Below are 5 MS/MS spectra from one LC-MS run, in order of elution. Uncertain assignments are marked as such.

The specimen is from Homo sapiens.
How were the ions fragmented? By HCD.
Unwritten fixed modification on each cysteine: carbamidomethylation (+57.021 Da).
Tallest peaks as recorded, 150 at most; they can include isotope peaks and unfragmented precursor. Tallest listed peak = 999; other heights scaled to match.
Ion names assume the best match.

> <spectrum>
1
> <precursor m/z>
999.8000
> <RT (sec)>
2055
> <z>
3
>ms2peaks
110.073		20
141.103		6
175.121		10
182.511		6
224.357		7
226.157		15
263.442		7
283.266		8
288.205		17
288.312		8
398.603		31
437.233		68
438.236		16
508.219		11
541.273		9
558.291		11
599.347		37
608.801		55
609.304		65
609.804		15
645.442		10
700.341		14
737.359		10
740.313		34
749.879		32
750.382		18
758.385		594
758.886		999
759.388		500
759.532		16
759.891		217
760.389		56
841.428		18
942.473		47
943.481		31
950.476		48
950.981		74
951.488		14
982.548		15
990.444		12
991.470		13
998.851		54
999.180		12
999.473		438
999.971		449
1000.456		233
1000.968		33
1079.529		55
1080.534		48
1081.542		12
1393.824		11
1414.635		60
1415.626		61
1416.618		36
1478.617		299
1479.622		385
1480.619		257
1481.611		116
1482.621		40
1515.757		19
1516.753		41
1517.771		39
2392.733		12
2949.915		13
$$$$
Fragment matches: y1 +R = 175.12; y2 +L = 288.21; y6 = 841.43; y7 +T = 942.47; y8 +H = 1079.53; y9 2+ +H = 608.80; y11 +IW = 1515.76; y11 2+ = 758.39; y11-NH3 2+ = 749.88; internal-IWH = 437.23; immonium H = 110.07; internal-IWH isotope = 438.24; y9 2+ isotope = 609.30; y9 2+ 2nd isotope = 609.80; y11-NH3 2+ isotope = 750.38; y11 2+ isotope = 758.89; y11 2+ 2nd isotope = 759.39; y11 2+ 3rd isotope = 759.89; y7 isotope = 943.48; y8 isotope = 1080.53; y8 2nd isotope = 1081.54
Ranked matches:
  [+42.0106]-HGIITNWDDMEKIWHHTFYNELR | probable, 90%
Precursor mass error: -8.2 ppm | Intensity explained: 48% | Measured neutral mass: 2996.378 Da | Residues the ladder does not order: H1-K12, I13-W14, F18-E21

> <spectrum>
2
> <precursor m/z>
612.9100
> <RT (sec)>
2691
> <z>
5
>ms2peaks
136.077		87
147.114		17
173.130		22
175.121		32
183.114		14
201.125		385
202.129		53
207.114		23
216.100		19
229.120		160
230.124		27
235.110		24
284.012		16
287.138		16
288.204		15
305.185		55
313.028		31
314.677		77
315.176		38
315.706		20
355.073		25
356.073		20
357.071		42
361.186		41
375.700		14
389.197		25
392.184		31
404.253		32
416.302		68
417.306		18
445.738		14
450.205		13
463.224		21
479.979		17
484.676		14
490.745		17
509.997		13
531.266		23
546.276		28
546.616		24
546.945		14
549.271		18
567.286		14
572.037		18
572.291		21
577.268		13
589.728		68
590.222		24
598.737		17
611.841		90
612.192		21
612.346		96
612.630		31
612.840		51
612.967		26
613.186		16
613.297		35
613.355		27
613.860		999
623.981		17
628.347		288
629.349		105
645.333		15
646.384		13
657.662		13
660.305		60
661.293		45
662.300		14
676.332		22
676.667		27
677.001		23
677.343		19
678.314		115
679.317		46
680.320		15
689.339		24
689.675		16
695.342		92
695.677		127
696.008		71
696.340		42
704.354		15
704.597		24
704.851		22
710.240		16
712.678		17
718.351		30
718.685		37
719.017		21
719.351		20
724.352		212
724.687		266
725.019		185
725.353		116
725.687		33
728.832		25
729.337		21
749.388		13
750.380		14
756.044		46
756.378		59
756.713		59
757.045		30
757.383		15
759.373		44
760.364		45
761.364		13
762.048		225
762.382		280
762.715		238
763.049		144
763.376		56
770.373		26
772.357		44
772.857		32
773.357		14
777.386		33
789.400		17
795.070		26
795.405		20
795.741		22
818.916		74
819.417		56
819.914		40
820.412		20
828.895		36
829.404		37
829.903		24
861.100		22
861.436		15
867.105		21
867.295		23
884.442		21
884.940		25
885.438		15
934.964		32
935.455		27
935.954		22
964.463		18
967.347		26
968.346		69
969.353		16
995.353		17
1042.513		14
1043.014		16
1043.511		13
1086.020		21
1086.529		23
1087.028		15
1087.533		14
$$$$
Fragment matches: y18 3+ = 676.33; y19 2+ +G = 1042.51; y19 3+ = 695.34; y20 2+ +S = 1086.02; y20 3+ = 724.35; y21 3+ +L = 762.05; y22 3+ +V = 795.07; y26 5+ = 567.29; b2 +DL = 229.12; b3 +Y = 392.18; b4 +A = 463.22; b5 +N = 577.27; b6 +T = 678.31; b7 +V = 777.39; b6-H2O = 660.31; b6-NH3 = 661.29; b7-H2O = 759.37; b7-NH3 = 760.36; a2 = 201.13; a5 = 549.27; a7 = 749.39; internal-YA-CO = 207.11; internal-NT = 216.10; internal-YA = 235.11; immonium Y = 136.08; a2 isotope = 202.13; b2 isotope = 230.12; b6-NH3 isotope = 662.30; y18 3+ isotope = 676.67; y18 3+ 2nd isotope = 677.00; b6 isotope = 679.32; b6 2nd isotope = 680.32; y19 3+ isotope = 695.68; y19 3+ 2nd isotope = 696.01; y19 3+ 3rd isotope = 696.34; y20 3+ isotope = 724.69; y20 3+ 2nd isotope = 725.02; y20 3+ 3rd isotope = 725.35; b7-NH3 isotope = 761.36; y21 3+ isotope = 762.38; y21 3+ 2nd isotope = 762.72; y21 3+ 3rd isotope = 763.05; y22 3+ isotope = 795.41; y22 3+ 2nd isotope = 795.74; y19 2+ isotope = 1043.01; y19 2+ 2nd isotope = 1043.51; y20 2+ isotope = 1086.53; y20 2+ 2nd isotope = 1087.03; y20 2+ 3rd isotope = 1087.53
Ranked matches:
  DLYANTVLSGGSTM[+15.9949]YPGIADRMQKEIIT | uncertain, 55%
  DLYANTVLSGGSTMYPGIADRM[+15.9949]QKEIIT | outside chance, 30%
Measured neutral mass: 3059.514 Da

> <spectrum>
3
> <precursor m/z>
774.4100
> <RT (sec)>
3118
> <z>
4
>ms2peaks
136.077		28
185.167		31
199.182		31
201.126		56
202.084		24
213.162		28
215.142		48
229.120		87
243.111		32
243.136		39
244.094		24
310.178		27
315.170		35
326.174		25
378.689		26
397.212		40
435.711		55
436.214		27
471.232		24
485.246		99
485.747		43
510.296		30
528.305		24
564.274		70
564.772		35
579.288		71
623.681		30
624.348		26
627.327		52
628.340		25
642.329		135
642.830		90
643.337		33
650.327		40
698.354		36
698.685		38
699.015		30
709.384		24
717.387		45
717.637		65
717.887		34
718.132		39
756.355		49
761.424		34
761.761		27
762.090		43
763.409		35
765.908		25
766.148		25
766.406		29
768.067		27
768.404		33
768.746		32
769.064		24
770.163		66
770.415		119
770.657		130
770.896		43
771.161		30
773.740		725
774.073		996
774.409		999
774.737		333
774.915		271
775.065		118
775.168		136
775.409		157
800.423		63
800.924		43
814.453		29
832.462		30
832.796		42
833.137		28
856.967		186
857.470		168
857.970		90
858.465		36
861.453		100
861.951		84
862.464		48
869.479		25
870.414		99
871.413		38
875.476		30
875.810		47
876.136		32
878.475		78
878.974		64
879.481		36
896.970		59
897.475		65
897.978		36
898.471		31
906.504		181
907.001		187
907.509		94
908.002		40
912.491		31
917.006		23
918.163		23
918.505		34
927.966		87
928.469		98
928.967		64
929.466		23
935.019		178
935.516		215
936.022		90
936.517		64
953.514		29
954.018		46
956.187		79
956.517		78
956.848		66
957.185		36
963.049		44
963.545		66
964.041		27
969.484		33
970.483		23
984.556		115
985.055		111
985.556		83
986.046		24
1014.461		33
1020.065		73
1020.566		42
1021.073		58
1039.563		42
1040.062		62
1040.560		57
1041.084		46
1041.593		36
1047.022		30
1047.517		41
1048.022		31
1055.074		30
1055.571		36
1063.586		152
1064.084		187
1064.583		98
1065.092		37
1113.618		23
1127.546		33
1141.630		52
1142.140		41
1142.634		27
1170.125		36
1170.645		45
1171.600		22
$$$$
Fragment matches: y2 +YK = 310.18; y13 2+ = 800.42; y14 2+ +I = 856.97; y15 2+ +V = 906.50; y16 2+ +L = 963.05; y17 2+ +N = 1020.07; y18 2+ +S = 1063.59; y18 3+ = 709.38; b5 = 627.33; b6 2+ +E = 378.69; b7 +N = 870.41; b7 2+ = 435.71; b8 +V = 969.48; b8 2+ = 485.25; b11 2+ +SNL = 642.33; y18-NH3 2+ = 1055.07; precursor-NH3 4+ = 770.16; precursor 4+ = 774.41; internal-SNL = 315.17; immonium Y = 136.08; b7 2+ isotope = 436.21; b8 2+ isotope = 485.75; b11 2+ isotope = 642.83; b11 2+ 2nd isotope = 643.34; precursor-NH3 4+ isotope = 770.42; y13 2+ isotope = 800.92; y14 2+ isotope = 857.47; y14 2+ 2nd isotope = 857.97; y14 2+ 3rd isotope = 858.47; b7 isotope = 871.41; y15 2+ isotope = 907.00; y15 2+ 2nd isotope = 907.51; y15 2+ 3rd isotope = 908.00; y16 2+ isotope = 963.55; y16 2+ 2nd isotope = 964.04; b8 isotope = 970.48; y17 2+ isotope = 1020.57; y17 2+ 2nd isotope = 1021.07; y18-NH3 2+ isotope = 1055.57; y18 2+ isotope = 1064.08; y18 2+ 2nd isotope = 1064.58; y18 2+ 3rd isotope = 1065.09
Ranked matches:
  RVENQENVSNLVIEDTELKQVAYIYK | secure, 98%
Precursor mass error: +4.1 ppm | Intensity explained: 35% | Measured neutral mass: 3093.611 Da | Residues the ladder does not order: R1-Q5, E14-I24, Y25-K26

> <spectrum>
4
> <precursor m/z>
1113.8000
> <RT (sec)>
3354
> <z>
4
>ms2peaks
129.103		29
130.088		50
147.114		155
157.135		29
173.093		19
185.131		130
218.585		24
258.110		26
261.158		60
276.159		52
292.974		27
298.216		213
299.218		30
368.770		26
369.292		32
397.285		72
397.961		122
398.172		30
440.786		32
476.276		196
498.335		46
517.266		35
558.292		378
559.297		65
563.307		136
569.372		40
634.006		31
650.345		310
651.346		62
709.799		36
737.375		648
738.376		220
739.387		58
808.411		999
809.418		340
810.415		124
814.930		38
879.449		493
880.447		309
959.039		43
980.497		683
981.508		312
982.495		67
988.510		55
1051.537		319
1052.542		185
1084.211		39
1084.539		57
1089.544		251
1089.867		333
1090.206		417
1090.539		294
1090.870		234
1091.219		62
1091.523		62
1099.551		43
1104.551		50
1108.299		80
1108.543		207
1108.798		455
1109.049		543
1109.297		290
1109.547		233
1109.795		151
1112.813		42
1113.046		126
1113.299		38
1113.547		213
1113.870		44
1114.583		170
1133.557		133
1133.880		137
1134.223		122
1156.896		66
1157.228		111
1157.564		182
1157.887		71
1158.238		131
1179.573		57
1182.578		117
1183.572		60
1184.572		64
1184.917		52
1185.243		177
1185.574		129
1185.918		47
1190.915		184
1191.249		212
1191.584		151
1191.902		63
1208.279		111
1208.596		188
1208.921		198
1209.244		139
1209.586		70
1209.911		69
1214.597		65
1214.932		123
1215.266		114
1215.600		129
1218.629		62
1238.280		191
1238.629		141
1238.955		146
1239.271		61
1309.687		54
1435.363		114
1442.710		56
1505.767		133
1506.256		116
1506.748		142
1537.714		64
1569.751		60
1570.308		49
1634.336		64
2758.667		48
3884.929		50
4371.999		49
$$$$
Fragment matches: y1 +K = 147.11; y2 +E = 276.16; y4 +SL = 476.28; y5 +S = 563.31; y6 +S = 650.35; y7 +S = 737.38; y8 +A = 808.41; y9 +A = 879.45; y10 +T = 980.50; y11 +A = 1051.54; y12 +M = 1182.58; y1-H2O = 129.10; y1-NH3 = 130.09; y11-H2O 2+ = 517.27; internal-AL-CO = 157.14; internal-TA = 173.09; internal-AL = 185.13; y6 isotope = 651.35; y7 isotope = 738.38; y8 isotope = 809.42; y8 2nd isotope = 810.42; y9 isotope = 880.45; y10 isotope = 981.51; y11 isotope = 1052.54; y12 isotope = 1183.57; y12 2nd isotope = 1184.57
Ranked matches:
  FVTTAEREIVRDIKEKLCYVALDFEN[+0.9840]EMATAASSSSLEK | uncertain, 45%
  FVTTAEREIVRDIKEKLCYVALDFENEMATAASSSSLEK with an M+1 precursor | uncertain, 40%
Measured neutral mass: 4451.171 Da

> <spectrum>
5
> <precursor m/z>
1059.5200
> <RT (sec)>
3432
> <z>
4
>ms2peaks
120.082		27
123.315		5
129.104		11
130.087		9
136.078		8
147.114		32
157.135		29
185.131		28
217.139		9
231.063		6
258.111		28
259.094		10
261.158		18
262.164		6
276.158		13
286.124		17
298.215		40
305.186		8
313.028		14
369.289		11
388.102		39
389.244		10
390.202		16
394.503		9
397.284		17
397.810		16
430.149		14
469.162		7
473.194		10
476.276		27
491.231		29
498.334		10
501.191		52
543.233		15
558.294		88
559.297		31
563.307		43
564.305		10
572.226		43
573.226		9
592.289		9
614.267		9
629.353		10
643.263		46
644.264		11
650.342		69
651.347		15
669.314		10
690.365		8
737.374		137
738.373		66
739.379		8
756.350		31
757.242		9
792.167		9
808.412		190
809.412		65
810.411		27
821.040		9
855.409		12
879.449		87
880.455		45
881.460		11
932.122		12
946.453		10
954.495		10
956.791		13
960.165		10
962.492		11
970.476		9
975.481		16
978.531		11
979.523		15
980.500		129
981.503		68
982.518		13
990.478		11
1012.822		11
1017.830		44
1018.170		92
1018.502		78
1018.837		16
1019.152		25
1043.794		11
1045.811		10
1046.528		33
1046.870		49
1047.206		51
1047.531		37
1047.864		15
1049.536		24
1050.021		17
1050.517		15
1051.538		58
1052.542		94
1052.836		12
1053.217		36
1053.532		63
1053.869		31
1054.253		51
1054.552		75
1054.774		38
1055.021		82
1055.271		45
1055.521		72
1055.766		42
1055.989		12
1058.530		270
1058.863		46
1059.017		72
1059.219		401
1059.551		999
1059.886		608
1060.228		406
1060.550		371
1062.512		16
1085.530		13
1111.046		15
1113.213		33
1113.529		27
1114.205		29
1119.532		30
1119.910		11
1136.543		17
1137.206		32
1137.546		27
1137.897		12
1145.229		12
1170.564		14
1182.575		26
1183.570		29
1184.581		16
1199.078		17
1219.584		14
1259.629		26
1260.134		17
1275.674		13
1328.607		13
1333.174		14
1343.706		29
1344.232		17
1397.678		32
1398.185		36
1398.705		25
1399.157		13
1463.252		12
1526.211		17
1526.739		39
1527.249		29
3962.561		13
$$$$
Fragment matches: y1 +K = 147.11; y2 +E = 276.16; y3 +L = 389.24; y4 +S = 476.28; y5 +S = 563.31; y6 +S = 650.34; y7 +S = 737.37; y8 +A = 808.41; y9 +A = 879.45; y10 +T = 980.50; y11 +A = 1051.54; y1-H2O = 129.10; y1-NH3 = 130.09; y10-H2O = 962.49; immonium F = 120.08; immonium Y = 136.08; y5 isotope = 564.31; y6 isotope = 651.35; y7 isotope = 738.37; y7 2nd isotope = 739.38; y8 isotope = 809.41; y8 2nd isotope = 810.41; y9 isotope = 880.46; y9 2nd isotope = 881.46; y10 isotope = 981.50
Ranked matches:
  TTAEREIVRDIKEKLCYVALDFEQEM[+15.9949]ATAASSSSLEK | probable, 90%
Precursor mass error: -6.2 ppm | Intensity explained: 16% | Measured neutral mass: 4234.051 Da | Residues the ladder does not order: T1-M26